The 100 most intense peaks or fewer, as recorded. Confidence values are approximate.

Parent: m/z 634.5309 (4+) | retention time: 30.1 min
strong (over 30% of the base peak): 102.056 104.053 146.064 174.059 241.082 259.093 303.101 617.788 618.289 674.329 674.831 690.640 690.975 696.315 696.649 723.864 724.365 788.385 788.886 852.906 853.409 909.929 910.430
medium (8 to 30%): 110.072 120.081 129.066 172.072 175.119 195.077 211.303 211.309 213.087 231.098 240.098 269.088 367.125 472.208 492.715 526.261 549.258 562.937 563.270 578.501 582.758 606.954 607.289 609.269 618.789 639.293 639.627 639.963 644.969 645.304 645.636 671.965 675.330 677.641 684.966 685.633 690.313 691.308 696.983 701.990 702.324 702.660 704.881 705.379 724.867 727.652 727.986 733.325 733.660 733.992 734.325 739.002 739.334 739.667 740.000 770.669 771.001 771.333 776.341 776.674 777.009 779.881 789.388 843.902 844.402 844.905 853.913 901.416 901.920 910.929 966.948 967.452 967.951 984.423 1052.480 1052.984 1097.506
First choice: [+42.0106]-MEEGNNNEEVIHLNNFHC[+57.0215]HR
Confidence: 0.99
Elemental formula: C104H155N35O36S2; Calculated monoisotopic mass: 2534.0815 Da; Mass error: +5.1 ppm; Intensity explained: 67%; Bond coverage: 15 of 19; Neutral mass: 2534.094 Da; Residues whose order the peaks leave open: G4-N5, N14-F16, C18-H19
Fragment matches: {"102.056": "E immonium", "104.053": "M immonium", "110.072": "H immonium", "120.081": "F immonium", "146.064": "a1", "172.072": "GN internal", "174.059": "b1", "175.119": "y1", "231.098": "EE-CO internal", "241.082": "EE-H2O internal", "259.093": "EE internal", "303.101": "b2", "472.208": "y3", "492.715": "y7^2", "549.258": "y8^2", "606.954": "y14^3", "607.289": "y14^3 isotope", "609.269": "y4", "617.788": "y9^2", "618.289": "y9^2 isotope", "618.789": "y9^2 2nd isotope", "644.969": "y15^3", "645.304": "y15^3 isotope", "645.636": "y15^3 2nd isotope", "674.329": "y10^2", "674.831": "y10^2 isotope", "675.330": "y10^2 2nd isotope", "701.990": "y17^3", "702.324": "y17^3 isotope", "702.660": "y17^3 2nd isotope", "723.864": "y11^2", "724.365": "y11^2 isotope", "724.867": "y11^2 2nd isotope", "776.341": "b13^2", "788.385": "y12^2", "788.886": "y12^2 isotope", "789.388": "y12^2 2nd isotope", "843.902": "y13-H2O^2", "844.402": "y13-H2O^2 isotope", "844.905": "y13-H2O^2 2nd isotope", "852.906": "y13^2", "853.409": "y13^2 isotope", "853.913": "y13^2 2nd isotope", "901.416": "y14-NH3^2", "901.920": "y14-NH3^2 isotope", "909.929": "y14^2", "910.430": "y14^2 isotope", "910.929": "y14^2 2nd isotope", "966.948": "y15^2", "967.452": "y15^2 isotope", "967.951": "y15^2 2nd isotope", "984.423": "y7", "1052.480": "y17^2", "1052.984": "y17^2 isotope", "1097.506": "y8"}

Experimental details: Sample source (organism): Homo sapiens. Cleavage enzyme: trypsin. Fragmented using HCD.